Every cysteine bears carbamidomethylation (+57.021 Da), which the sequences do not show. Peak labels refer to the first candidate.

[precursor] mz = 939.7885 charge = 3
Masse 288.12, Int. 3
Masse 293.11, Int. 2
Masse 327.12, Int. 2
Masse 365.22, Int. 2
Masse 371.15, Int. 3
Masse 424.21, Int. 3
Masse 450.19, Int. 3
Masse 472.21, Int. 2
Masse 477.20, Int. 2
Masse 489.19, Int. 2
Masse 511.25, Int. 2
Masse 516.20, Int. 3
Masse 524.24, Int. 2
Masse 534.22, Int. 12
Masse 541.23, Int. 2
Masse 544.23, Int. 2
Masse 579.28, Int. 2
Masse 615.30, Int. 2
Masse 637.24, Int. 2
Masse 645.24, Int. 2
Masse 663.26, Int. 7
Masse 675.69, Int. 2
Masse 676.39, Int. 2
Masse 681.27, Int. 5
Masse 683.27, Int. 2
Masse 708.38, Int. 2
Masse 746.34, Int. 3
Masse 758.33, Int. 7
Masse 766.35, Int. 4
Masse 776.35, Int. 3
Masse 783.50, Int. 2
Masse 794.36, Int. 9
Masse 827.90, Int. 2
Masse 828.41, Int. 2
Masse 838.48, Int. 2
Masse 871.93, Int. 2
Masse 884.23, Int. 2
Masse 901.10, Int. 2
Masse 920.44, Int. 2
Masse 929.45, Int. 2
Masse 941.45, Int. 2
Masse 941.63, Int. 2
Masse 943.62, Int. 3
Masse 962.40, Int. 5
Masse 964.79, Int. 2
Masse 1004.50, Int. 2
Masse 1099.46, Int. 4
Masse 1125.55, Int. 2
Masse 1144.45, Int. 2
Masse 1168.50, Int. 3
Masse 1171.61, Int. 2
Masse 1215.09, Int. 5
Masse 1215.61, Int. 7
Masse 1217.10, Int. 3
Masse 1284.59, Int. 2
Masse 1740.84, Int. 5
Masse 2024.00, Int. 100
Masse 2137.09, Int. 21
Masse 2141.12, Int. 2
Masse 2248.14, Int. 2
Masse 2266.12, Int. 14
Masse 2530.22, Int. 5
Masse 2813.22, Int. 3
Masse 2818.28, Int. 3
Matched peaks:
- y(5), 746.34
- y(7), 962.40
- y(8), 1099.46
- y(15), 1740.84
- y(18), 2024.00
- y(19), 2137.09
- y(20), 2266.12
- y(21)^2, 1215.09
- y(22), 2530.22
- b(3), 288.12
- b(6), 681.27
- b(7), 794.36
- y(8)-H2O^2, 541.23
- y(20)-H2O, 2248.14
- b(4)-H2O, 371.15
- b(5)-H2O, 534.22
- b(6)-H2O, 663.26
- b(7)-H2O, 776.35
- a(7), 766.35
- int. YE, 293.11
Match: ADTTYELPSVSALVSALHTDWCQPR (90%)
Molecular formula: C123H189N33O41S; Calculated monoisotopic mass: 2816.3439 Da; Intensity explained: 68%; Backbone bonds with an ion: 9 of 24; Source protein: Afamin (Afm, O89020); Position in protein: 515-539; Taxon: Mus musculus; Measured neutral mass: 2816.344 Da; Order not shown by the fragments: A1-T3, P8-V10, S11-L17, T19-D20, W21-R25

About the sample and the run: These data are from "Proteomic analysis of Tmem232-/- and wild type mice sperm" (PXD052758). Sampled organism(s): Mus musculus. Experimental condition: material: sperm from caudal epididymis; time: 8 weeks old; multiplexed genotypes: Tmem232 knockout and wild type. enzyme=trypsin. Instrument of acquisition: timsTOF Pro. Fragment m/z values are singly charged equivalents where a charge could be assigned, and as recorded otherwise.